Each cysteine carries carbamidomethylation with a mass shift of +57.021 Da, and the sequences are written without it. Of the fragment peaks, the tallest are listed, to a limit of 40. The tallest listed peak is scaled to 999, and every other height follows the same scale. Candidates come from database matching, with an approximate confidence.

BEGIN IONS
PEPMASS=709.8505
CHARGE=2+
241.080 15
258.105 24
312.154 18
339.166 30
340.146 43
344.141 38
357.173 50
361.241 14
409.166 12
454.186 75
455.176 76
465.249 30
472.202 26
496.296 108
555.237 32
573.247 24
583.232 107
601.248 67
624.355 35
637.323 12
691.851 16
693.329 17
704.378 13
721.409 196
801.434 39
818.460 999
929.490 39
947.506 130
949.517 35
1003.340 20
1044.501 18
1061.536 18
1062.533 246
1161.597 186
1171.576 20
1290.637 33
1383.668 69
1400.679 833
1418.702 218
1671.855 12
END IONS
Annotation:
496.30	y4
624.36	y5 +Q
721.41	y6 +P
818.46	y7 +P
947.51	y8 +E
1062.53	y9 +D
1161.60	y10 +V
1290.64	y11 +E
258.11	b2 +QE
357.17	b3 +V
472.20	b4 +D
601.25	b5 +E
704.38	y6-NH3
801.43	y7-NH3
929.49	y8-H2O
465.25	y8-H2O++
241.08	b2-NH3
339.17	b3-H2O
340.15	b3-NH3
454.19	b4-H2O
455.18	b4-NH3
583.23	b5-H2O
573.25	a5
1418.70	precursor
344.14	int. EVD
Sequences that fit:
* QEVDEPPQHALR [99%]
Theoretical neutral mass: 1417.6950 Da
Precursor mass error: -6.0 ppm
Explained intensity: 71%
Backbone bonds with an ion: 8 of 11
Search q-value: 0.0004
Source protein: Phosphatidylethanolamine-binding protein 1 (Pebp1, P70296)
Location: 15-26
Taxon: Mus musculus
Precursor neutral mass: 1417.686 Da
Residues the ladder does not order: H9-R12

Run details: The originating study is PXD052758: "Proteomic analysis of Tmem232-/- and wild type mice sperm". The sample was prepared from Mus musculus. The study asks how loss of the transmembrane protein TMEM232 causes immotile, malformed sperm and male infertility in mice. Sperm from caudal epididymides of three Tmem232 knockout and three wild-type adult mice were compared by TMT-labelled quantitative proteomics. Recorded for this sample: material: sperm from caudal epididymis; time: 8 weeks old; multiplexed genotypes: Tmem232 knockout and wild type. Enzyme: trypsin. Acquisition was done on timsTOF Pro. Processing: isotope clusters collapsed and converted to charge 1; other peaks left as measured.